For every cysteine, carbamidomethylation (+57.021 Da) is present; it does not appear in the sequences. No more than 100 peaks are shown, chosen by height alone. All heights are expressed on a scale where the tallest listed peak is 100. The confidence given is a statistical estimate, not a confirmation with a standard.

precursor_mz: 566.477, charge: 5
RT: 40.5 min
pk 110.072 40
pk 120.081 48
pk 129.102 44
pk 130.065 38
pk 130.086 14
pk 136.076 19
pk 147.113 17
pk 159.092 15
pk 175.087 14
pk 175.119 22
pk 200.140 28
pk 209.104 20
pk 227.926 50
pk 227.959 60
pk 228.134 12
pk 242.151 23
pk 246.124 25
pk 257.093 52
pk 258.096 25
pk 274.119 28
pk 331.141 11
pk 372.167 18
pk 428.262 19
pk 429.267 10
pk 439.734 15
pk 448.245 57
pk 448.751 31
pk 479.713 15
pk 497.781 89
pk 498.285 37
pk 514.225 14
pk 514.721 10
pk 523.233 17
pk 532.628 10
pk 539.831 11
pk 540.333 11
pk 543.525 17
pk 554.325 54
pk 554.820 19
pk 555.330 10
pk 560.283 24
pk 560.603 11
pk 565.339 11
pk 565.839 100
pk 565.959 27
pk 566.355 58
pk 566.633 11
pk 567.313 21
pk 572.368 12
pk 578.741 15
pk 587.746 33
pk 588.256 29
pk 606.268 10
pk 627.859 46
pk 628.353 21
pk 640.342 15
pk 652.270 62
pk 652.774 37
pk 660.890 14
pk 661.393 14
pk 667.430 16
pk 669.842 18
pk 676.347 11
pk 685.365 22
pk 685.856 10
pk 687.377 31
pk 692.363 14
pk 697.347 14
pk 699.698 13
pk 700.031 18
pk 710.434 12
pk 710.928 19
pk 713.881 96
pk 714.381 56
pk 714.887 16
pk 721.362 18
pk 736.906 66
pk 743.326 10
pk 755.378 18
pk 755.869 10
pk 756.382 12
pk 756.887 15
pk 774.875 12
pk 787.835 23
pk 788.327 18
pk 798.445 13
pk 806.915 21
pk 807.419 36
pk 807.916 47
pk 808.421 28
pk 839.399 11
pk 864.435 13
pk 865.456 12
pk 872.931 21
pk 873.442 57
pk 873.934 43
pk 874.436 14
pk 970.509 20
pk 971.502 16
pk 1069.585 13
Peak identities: {"175.119": "y1 +R", "572.368": "y4 +LQR", "687.377": "y5 +D", "448.245": "y7²⁺ +HA", "497.781": "y8²⁺ +V", "554.325": "y9²⁺ +L", "627.859": "y10²⁺ +F", "685.365": "y11²⁺ +D", "713.881": "y12²⁺ +G", "209.104": "b2 +HA", "372.167": "b3 +Y", "606.268": "b5 +SF", "743.326": "b6 +H", "479.713": "b8²⁺ +QS", "523.233": "b9²⁺ +S", "587.746": "b10²⁺ +E", "652.270": "b11²⁺ +E", "787.835": "b14²⁺ +VGD", "439.734": "y7-NH3²⁺", "588.256": "b5-H2O", "514.225": "b9-H2O²⁺", "578.741": "b10-H2O²⁺", "242.151": "int. LQ", "110.072": "imm H", "120.081": "imm F", "136.076": "imm Y", "498.285": "y8²⁺+i", "652.774": "b11²⁺+i", "714.381": "y12²⁺+i", "714.887": "y12²⁺+2i"}
Match: HAYSFHQSSEEVGDFLVHADLQRR
Estimated probability: 99%
Lower-ranked matches: none found
Modified residues: none
Molecular formula: C124H182N38O39
Calculated mass: 2827.3426 Da
Matched intensity: 38%
Protein match: BTB/POZ domain-containing protein 17 (Btbd17, A0AAX6PWY0)
Order not shown by the fragments: H1-A2, S4-F5, Q7-S8, H18-A19, L21-R23

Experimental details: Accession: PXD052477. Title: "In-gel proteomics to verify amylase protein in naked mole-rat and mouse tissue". Species in the dataset: Mus musculus and Heterocephalus glaber. The sample: extract: in-gel tryptic digest. Enzyme used for proteolysis: trypsin. Fragmentation: HCD; instrument: Orbitrap Exploris 480.